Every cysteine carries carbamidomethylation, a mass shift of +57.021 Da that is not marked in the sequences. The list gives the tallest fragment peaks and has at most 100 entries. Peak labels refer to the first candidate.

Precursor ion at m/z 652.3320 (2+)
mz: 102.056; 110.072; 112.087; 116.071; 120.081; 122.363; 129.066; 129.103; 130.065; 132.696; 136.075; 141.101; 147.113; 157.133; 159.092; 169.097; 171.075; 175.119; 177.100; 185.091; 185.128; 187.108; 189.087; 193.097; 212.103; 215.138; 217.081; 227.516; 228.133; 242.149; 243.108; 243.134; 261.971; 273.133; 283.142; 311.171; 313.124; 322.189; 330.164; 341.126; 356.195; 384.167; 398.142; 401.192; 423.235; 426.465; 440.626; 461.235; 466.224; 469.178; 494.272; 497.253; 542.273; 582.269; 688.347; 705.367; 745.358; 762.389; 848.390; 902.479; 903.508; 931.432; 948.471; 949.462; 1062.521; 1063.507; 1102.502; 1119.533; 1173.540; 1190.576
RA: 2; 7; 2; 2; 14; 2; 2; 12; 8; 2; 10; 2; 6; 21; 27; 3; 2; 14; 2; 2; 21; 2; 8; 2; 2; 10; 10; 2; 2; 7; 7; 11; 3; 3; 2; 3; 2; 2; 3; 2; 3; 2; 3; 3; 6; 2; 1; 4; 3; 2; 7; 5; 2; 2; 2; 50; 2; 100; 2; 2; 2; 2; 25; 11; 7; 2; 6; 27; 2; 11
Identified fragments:
y1: 175.119
y2: 322.189
y3: 423.235
y4: 494.272
y6: 705.367
y7: 762.389
y8: 948.471
y9: 1062.521
y10: 1119.533
y11: 1190.576
b2: 185.128
b3: 242.149
b4: 356.195
b5: 542.273
y6-NH3: 688.347
y7-NH3: 745.358
y8-NH3: 931.432
y8-NH3++: 466.224
y10-NH3: 1102.502
y11-NH3: 1173.540
b6-NH3: 582.269
a2: 157.133
int AG: 129.066
int PN: 212.103
int AGN: 243.108
int PNA: 283.142
R-NH3 immonium: 112.087
F immonium: 120.081
W immonium: 159.092
Potential peptides:
1. IAGNWGPNATFR (prob. 99%)
PTMs: none; Elemental formula: C59H86N18O16; Intensity explained: 70%; Bonds covered: 10 of 11; Organism: Verticillium dahliae

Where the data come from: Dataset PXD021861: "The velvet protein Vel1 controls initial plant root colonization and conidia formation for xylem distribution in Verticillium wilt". Organism of origin: Verticillium dahliae JR2. Conditions of this sample: strain: JR2; material: mycelium; medium: potato dextrose medium; time: 72 h growth; extract: GFP-Trap affinity pull-down. Peptides were generated by digestion with trypsin. Measurements were performed with Q Exactive HF as the instrument. Note that fragments of known charge are reported as if singly charged.